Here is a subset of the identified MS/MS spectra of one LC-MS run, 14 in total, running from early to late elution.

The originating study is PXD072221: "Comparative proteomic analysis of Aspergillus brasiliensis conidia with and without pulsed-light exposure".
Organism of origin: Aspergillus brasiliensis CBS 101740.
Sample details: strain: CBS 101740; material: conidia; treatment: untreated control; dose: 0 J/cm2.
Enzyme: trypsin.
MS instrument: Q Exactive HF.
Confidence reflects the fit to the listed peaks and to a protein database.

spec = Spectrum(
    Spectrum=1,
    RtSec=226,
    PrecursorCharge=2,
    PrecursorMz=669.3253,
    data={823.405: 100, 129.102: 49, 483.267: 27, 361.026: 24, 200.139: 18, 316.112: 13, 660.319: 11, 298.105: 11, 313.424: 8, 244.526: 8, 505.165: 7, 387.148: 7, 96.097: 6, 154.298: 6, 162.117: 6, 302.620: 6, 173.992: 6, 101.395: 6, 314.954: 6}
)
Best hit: EGEAKPNEPGPGR
Match confidence: 90%
Modifications: none
Error: -0.8 ppm
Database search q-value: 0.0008
Neutral mass: 1336.636 Da
Stretches of unproven order: E1-E3, P6-E8, P9-R13
Marked peaks: 823.405 y8, 483.267 y5, 200.139 internal-AK, 316.112 b3, 660.319 prec-H2O++, 298.105 b3-H2O, 387.148 b4

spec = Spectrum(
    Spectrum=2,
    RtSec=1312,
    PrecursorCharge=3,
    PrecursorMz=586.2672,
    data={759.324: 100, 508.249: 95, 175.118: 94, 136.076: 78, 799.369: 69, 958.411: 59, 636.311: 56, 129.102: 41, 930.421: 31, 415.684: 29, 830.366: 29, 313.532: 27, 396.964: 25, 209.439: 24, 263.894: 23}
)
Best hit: ERQETDAQYQFADR
Match confidence: 90%
Modifications: none
Error: -0.8 ppm
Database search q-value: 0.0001
Neutral mass: 1755.780 Da
Stretches of unproven order: E1-D6, F11-D13
Marked peaks: 759.324 b6, 508.249 y4, 175.118 y1, 136.076 immonium Y, 799.369 y6, 958.411 b8, 636.311 y5, 930.421 a8, 415.684 b7++, 830.366 b7

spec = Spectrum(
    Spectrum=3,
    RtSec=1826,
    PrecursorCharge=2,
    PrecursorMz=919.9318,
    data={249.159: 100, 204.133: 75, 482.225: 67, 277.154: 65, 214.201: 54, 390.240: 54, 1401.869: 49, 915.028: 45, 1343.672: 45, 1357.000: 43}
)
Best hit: YIIAGHEDGSVSQYDGK
Match confidence: 90%
Modifications: none
Error: +0.4 ppm
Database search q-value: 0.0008
Neutral mass: 1837.849 Da
Stretches of unproven order: Y1-I2, A4-Q13, Y14-D15, G16-K17
Marked peaks: 249.159 a2, 204.133 y2, 482.225 y4, 277.154 b2, 390.240 b3

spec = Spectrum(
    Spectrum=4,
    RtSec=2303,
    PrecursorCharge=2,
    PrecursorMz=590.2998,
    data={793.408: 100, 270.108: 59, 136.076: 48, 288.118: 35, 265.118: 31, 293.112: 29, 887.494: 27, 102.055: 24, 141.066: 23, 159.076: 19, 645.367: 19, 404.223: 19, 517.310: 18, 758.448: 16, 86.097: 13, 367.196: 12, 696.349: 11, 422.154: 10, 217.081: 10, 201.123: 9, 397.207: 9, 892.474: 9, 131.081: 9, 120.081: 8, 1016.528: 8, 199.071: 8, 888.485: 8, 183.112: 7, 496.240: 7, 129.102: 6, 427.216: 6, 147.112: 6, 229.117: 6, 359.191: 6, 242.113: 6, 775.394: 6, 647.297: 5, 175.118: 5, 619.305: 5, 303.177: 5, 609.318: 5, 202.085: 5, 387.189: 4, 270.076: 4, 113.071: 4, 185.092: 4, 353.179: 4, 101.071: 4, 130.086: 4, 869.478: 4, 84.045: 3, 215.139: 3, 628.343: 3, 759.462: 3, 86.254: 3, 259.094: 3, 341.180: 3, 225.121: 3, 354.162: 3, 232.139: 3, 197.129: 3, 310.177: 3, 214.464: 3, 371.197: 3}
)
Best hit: ASEVPSLEGYK
Match confidence: 99%
Modifications: none
Error: +2.7 ppm
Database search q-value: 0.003
Neutral mass: 1178.585 Da
Stretches of unproven order: A1-S2
Marked peaks: 793.408 y7, 270.108 b3-H2O, 136.076 immonium Y, 288.118 b3, 102.055 immonium E, 141.066 b2-H2O, 159.076 b2, 86.097 immonium L/I, 367.196 y3, 696.349 y6, 217.081 internal-SE, 201.123 internal-SL, 397.207 y7++, 892.474 y8, 131.081 a2, 199.071 internal-SE-H2O, 183.112 internal-SL-H2O, 496.240 y4, 129.102 y1-H2O, 427.216 internal-PSLE, 147.112 y1, 229.117 internal-EV, 359.191 a4, 775.394 y7-H2O, 647.297 internal-PSLEGY, 609.318 y5, 387.189 b4, 185.092 internal-PS, 130.086 y1-NH3, 84.045 immonium E-H2O, 197.129 internal-VP, 310.177 y2
Probably mixed in: YEELQITAGR, 2+, precursor 590.30. Ions: 175.118 y1, 232.139 y2, 293.112 b2, 303.177 y3, 404.223 y4, 422.154 b3, 517.310 y5, 645.367 y6, 758.448 y7, 887.494 y8, 1016.528 y9

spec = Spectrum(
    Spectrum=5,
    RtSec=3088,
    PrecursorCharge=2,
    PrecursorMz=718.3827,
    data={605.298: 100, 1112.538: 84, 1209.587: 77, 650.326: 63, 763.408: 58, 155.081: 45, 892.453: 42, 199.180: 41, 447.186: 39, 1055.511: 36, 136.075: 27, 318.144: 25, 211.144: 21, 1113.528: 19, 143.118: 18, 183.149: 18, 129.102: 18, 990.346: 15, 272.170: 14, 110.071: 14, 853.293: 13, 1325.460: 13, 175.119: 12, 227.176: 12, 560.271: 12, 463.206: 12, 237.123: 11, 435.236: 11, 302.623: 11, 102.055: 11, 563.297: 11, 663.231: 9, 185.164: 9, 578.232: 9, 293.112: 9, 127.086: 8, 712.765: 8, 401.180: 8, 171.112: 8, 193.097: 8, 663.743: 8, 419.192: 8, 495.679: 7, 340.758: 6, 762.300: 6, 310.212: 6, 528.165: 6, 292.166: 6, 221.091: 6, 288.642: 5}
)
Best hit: ILPGYEISQYPR
Match confidence: 99%
Modifications: none
Error: +0.1 ppm
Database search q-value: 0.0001
Neutral mass: 1434.751 Da
Stretches of unproven order: none
Marked peaks: 605.298 y10++, 1112.538 y9, 1209.587 y10, 650.326 y5, 763.408 y6, 155.081 internal-PG, 892.453 y7, 199.180 a2, 447.186 internal-PGYE, 1055.511 y8, 136.075 immonium Y, 318.144 internal-PGY, 211.144 internal-LP, 183.149 internal-LP-CO, 272.170 y2, 175.119 y1, 227.176 b2, 560.271 internal-PGYEI, 435.236 y3, 102.055 immonium E, 563.297 y4, 293.112 internal-YE, 127.086 internal-PG-CO, 193.097 internal-GY-CO, 221.091 internal-GY

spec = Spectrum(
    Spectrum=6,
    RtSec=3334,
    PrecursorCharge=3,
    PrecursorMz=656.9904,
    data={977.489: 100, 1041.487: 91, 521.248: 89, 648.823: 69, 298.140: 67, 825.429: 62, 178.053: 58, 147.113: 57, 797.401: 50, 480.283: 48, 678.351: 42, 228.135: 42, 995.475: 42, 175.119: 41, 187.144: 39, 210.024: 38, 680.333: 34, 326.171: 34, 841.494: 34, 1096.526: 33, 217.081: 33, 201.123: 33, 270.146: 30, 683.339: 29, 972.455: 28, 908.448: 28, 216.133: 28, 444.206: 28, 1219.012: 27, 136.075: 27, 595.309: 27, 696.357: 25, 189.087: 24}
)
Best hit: DTVQLSGVQPM(ox)TTDYGIK
Match confidence: 90%
Modifications: oxidation on M11
Error: -0.8 ppm
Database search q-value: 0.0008
Neutral mass: 1967.949 Da
Stretches of unproven order: D1-T2, V3-Q4, L5-Q9, P10-M11, Y15-I17
Marked peaks: 977.489 y9-CH4SO, 1041.487 y9, 521.248 y9++, 298.140 b3-H2O, 147.113 y1, 797.401 y7, 480.283 y4, 678.351 y6-H2O, 228.135 internal-VQ, 217.081 b2, 201.123 internal-TV, 683.339 b7-H2O, 444.206 b4, 136.075 immonium Y, 595.309 y5, 696.357 y6, 189.087 a2

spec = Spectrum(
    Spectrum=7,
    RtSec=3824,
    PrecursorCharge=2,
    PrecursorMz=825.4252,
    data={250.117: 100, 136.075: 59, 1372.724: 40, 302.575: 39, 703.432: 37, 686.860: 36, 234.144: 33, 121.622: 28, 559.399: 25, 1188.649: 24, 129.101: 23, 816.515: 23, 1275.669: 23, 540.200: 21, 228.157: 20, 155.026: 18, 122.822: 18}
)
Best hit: NYPSNEEIAATLLSK
Match confidence: 90%
Modifications: none
Error: +3.0 ppm
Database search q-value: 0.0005
Neutral mass: 1648.836 Da
Stretches of unproven order: N1-Y2, N5-E7, A9-L13, S14-K15
Marked peaks: 250.117 a2, 136.075 immonium Y, 1372.724 y13, 703.432 y7, 686.860 y13++, 234.144 y2, 1188.649 y11, 129.101 y1-H2O, 816.515 y8, 1275.669 y12

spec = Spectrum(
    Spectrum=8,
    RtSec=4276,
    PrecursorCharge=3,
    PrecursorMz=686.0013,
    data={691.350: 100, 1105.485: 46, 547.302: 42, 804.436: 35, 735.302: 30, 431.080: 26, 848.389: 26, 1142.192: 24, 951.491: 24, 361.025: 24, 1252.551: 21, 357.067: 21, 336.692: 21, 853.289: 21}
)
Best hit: SFNRDDIQEFLGSGFPAR
Match confidence: 90%
Modifications: none
Error: +0.5 ppm
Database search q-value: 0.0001
Neutral mass: 2054.982 Da
Stretches of unproven order: S1-D6, Q8-E9, G12-S13, G14-R18
Marked peaks: 691.350 y7, 1105.485 b9, 547.302 y5, 804.436 y8, 735.302 b6, 848.389 b7, 951.491 y9, 1252.551 b10

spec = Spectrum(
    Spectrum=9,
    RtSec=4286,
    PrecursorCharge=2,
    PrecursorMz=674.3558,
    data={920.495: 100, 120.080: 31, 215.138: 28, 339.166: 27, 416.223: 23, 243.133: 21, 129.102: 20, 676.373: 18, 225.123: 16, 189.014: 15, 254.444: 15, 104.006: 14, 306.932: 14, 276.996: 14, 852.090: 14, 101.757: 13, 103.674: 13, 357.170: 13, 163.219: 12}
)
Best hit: ELNAPFIFPGSR
Match confidence: 90%
Modifications: none
Error: -0.9 ppm
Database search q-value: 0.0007
Neutral mass: 1346.697 Da
Stretches of unproven order: E1-L2, P5-F6, I7-F8, P9-R12
Marked peaks: 920.495 y8, 120.080 immonium F, 215.138 a2, 339.166 b3-H2O, 416.223 y4, 243.133 b2, 676.373 y6, 225.123 b2-H2O, 357.170 b3

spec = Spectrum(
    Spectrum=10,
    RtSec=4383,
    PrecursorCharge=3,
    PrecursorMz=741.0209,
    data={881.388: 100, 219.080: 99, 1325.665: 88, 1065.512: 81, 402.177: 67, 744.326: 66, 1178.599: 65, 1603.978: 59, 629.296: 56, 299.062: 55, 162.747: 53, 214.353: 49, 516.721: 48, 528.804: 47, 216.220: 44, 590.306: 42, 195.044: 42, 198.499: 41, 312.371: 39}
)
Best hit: AM(ox)LC(cam)QIYFLALHDQYYR
Match confidence: 90%
Modifications: oxidation on M2 and carbamidomethylation on C4
Error: -3.9 ppm
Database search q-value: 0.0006
Neutral mass: 2220.041 Da
Stretches of unproven order: A1-M2, L3-Y7, A10-L11, Q14-R17
Marked peaks: 881.388 y6, 219.080 b2, 1325.665 y10, 1065.512 y8, 402.177 internal-LC(cam)Q, 744.326 y5, 1178.599 y9, 629.296 y4

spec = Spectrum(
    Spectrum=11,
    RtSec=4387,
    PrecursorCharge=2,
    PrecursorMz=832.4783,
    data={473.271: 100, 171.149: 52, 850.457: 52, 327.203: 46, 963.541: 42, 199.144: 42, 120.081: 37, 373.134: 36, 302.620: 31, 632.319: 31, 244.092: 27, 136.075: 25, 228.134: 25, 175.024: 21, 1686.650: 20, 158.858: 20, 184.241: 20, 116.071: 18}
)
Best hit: VVQFQVLYTIPTGAK
Match confidence: 90%
Modifications: none
Error: +4.5 ppm
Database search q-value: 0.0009
Neutral mass: 1662.942 Da
Stretches of unproven order: F4-V6, Y8-I10, P11-K15
Marked peaks: 473.271 y5, 171.149 a2, 850.457 y8, 327.203 b3, 963.541 y9, 199.144 b2, 120.081 immonium F, 136.075 immonium Y, 228.134 internal-VQ

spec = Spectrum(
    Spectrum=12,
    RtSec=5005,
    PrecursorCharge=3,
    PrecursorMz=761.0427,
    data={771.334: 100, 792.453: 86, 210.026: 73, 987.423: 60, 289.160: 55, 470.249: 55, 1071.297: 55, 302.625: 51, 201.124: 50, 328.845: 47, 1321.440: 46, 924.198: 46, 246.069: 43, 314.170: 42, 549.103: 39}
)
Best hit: SIVHEIILM(ox)LESEGYFDRN
Match confidence: 90%
Modifications: oxidation on M9
Error: -1.5 ppm
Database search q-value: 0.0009
Neutral mass: 2280.106 Da
Stretches of unproven order: S1-I2, V3-I7, L8-E11, S12-E13, G14-D17, R18-N19
Marked peaks: 771.334 y6, 792.453 b7, 987.423 y8, 289.160 y2, 201.124 b2

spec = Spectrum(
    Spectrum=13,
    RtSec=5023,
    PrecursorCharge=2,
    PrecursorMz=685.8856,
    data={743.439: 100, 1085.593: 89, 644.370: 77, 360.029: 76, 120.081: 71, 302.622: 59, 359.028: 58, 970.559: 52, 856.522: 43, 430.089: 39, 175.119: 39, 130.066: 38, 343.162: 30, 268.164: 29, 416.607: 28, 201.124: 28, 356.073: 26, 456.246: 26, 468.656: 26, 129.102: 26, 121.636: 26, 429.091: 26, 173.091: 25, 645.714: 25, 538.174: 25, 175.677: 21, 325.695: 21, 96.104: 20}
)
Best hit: ATLDNLVQDILR
Match confidence: 99%
Modifications: none
Error: +0.1 ppm
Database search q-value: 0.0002
Neutral mass: 1369.757 Da
Stretches of unproven order: A1-T2, Q8-L11
Marked peaks: 743.439 y6, 1085.593 y9, 644.370 y5, 970.559 y8, 856.522 y7, 175.119 y1, 343.162 internal-LDN, 268.164 b3-H2O, 456.246 internal-LDNL, 173.091 b2

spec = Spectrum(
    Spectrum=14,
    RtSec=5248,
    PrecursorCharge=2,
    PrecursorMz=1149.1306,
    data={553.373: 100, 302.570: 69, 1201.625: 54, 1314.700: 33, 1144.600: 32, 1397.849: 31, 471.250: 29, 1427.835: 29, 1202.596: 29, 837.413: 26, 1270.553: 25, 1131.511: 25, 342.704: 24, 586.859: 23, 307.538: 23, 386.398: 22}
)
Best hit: VGSGGLVWNLIGGFGIGC(cam)PPLVK
Match confidence: 90%
Modifications: carbamidomethylation on C18
Error: +2.8 ppm
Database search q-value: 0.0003
Neutral mass: 2296.247 Da
Stretches of unproven order: V1-L6, V7-L10, G13-C18, P19-K23
Marked peaks: 553.373 y5, 1201.625 y12, 1314.700 y13, 1144.600 y11, 471.250 b6